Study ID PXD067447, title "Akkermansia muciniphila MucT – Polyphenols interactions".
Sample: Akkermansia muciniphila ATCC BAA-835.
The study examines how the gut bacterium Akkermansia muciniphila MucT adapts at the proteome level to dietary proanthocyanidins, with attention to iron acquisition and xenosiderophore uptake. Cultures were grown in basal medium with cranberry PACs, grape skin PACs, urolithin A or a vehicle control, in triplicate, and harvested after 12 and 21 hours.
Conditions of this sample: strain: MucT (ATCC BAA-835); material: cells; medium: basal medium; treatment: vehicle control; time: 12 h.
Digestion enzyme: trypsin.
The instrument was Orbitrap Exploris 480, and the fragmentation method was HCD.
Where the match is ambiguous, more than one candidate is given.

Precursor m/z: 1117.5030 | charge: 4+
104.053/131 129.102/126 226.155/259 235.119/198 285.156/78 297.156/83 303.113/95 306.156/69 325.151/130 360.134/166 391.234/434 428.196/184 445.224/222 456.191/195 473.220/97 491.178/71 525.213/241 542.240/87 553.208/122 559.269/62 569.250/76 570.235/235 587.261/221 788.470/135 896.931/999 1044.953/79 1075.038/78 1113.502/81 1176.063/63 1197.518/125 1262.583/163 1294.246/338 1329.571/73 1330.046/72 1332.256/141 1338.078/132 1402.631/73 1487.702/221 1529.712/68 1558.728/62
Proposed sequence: MGNGLNPDYDFWSFGKDGDSDLKDPHAPENEDDIGNLPKF
Estimated confidence: strong
Lower-ranked matches: -
Calculated mass: 4465.9710 Da
Intensity explained: 75%
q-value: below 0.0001
Source protein: Prepilin-type N-terminal cleavage/methylation domain-containing protein (Amuc_1583, B2ULL6)
Location: 183-222
Taxon: Akkermansia muciniphila
Precursor neutral mass: 4465.983 Da
Interpreted peaks: 104.053 = M immonium, 226.155 = PK internal, 235.119 = PH internal, 285.156 = NGL internal, 303.113 = b3, 306.156 = PHA internal, 360.134 = b4, 391.234 = y3, 445.224 = a5, 456.191 = b5-NH3, 473.220 = b5, 491.178 = PDYD internal, 559.269 = a6, 569.250 = b6-H2O, 570.235 = b6-NH3, 587.261 = b6, 788.470 = y7, 896.931 = y16++, 1075.038 = y19++, 1176.063 = y21++, 1294.246 = y34+++, 1329.571 = b24-NH3++, 1332.256 = y35+++, 1338.078 = b24++, 1487.702 = y13, 1558.728 = y14